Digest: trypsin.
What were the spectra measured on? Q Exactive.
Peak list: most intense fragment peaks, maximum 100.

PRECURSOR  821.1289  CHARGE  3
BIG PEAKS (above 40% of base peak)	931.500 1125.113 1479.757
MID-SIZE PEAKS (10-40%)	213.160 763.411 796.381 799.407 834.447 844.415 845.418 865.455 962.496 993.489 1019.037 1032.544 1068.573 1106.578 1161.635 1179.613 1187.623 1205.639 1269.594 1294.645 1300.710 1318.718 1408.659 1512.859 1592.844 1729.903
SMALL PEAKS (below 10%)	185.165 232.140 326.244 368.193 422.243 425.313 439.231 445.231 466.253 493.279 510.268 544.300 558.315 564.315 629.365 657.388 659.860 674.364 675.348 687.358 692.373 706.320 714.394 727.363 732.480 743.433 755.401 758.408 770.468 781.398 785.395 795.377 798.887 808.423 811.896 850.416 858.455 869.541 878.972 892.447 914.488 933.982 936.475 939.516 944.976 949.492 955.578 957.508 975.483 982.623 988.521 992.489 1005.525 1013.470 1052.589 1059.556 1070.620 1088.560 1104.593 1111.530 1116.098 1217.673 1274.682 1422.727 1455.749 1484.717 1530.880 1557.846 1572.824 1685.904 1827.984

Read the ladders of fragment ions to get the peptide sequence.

The neutral mass calculated from the precursor m/z 821.1289 and charge 3+ is 2460.365 Da.

The y series is read from the C-terminus and starts from water plus a proton (19.018):
y? 422.243: +403.225 = an open gap
y? 493.279: +71.036 = A
y? 564.315: +71.036 = A
y? 692.373: +128.058 = Q
y? 763.411: +71.038 = A
y? 834.447: +71.036 = A
y? 931.500: +97.053 = P
y? 1032.544: +101.044 = T
y? 1179.613: +147.069 = F
y? 1294.645: +115.032 = D
y? 1422.727: +128.082 = K
y? 1479.757: +57.030 = G
y? 1592.844: +113.087 = L/I
y? 1729.903: +137.059 = H
MH+ exceeds the last y ion by 731.47, corresponding to an open gap

The b-ion series, read from the N-terminus, with a start of 1.007 (one proton):
b2 213.160: +212.153 = possibly L/I + V
b3 326.244: +113.084 = L/I
b4 425.313: +99.069 = V
b? 732.480: +307.167 = an open gap
b? 869.541: +137.061 = H
b? 982.623: +113.082 = L/I
b? 1530.880: +548.257 = an open gap

These singly charged ions give only part of the sequence: [gap 212.153]LV[gap 307.167]HLGKDFTPAAQAA[gap 403.225]. I and L are not distinguished.

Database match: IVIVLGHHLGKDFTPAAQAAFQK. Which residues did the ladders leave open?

Gap 212.153 -> IV (212.152)
Gap 307.167 -> LGH (307.164)
Gap 403.225 -> FQK (403.222)
The whole peptide comes to 2460.364 Da, against 2460.365 measured.

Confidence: 0.99
Ions assigned: 185.165 = a2, 213.160 = b2, 326.244 = b3, 368.193 = int(PAAQ), 422.243 = y3, 425.313 = b4, 439.231 = int(PAAQA), 445.231 = int(LGHH), 466.253 = y9^2, 493.279 = y4, 510.268 = int(PAAQAA), 564.315 = y5, 675.348 = y6-NH3, 692.373 = y6, 732.480 = b7, 763.411 = y7, 834.447 = y8, 865.455 = y16^2, 869.541 = b8, 931.500 = y9, 933.982 = y17^2, 962.496 = y18^2, 982.623 = b9, 1019.037 = y19^2, 1032.544 = y10, 1068.573 = y20^2, 1116.098 = y21-H2O^2, 1125.113 = y21^2, 1179.613 = y11, 1294.645 = y12, 1422.727 = y13, 1479.757 = y14, 1512.859 = b14-H2O, 1530.880 = b14, 1592.844 = y15, 1729.903 = y16